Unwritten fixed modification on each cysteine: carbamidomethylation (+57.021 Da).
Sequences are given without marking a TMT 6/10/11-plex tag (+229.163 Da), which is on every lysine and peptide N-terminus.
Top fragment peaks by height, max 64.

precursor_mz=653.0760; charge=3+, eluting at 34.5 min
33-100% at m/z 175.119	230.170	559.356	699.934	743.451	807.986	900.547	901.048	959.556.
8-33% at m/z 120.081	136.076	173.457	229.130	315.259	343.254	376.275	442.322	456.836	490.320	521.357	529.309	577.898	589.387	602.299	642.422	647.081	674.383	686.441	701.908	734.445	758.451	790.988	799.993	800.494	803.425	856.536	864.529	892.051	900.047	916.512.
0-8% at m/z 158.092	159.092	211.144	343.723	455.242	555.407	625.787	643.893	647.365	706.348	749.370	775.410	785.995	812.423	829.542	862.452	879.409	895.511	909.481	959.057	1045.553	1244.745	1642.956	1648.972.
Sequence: IVLKELEDSLLAR
P(correct): 99%
PTMs: only the fixed ones; Mass error: +1.9 ppm; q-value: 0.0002; Protein match: Dynein axonemal heavy chain 17 (DNAH17, Q9UFH2); Location: 3590-3602; Protein's organism: Homo sapiens; Neutral mass: 1956.206 Da
Marked peaks:
699.934 → b8++
559.356 → y5
175.119 → y1
743.451 → b9++
230.170 → intact tag
807.986 → y12++
800.494 → b10++ 13C
343.254 → b1
521.357 → b5++
799.993 → b10++
892.051 → b12++
856.536 → b11++
642.422 → b7++
758.451 → y11++
442.322 → b2
315.259 → a1
734.445 → b9-H2O++
674.383 → y6
916.512 → y8
456.836 → b4++
790.988 → b10-H2O++
701.908 → y10++
577.898 → b6++
803.425 → y7
229.130 → y2-NH3
1045.553 → y9
555.407 → b3
158.092 → y1-NH3

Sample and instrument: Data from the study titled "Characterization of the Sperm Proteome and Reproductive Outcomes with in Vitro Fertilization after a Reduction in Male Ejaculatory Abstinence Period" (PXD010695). Sample origin: Homo sapiens. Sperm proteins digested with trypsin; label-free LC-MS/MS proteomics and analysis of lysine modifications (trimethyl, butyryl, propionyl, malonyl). Sample conditions: material: sperm from semen; clinical group: normal. Proteins were cut into peptides with trypsin. Instrument: Orbitrap Fusion; fragmentation: HCD.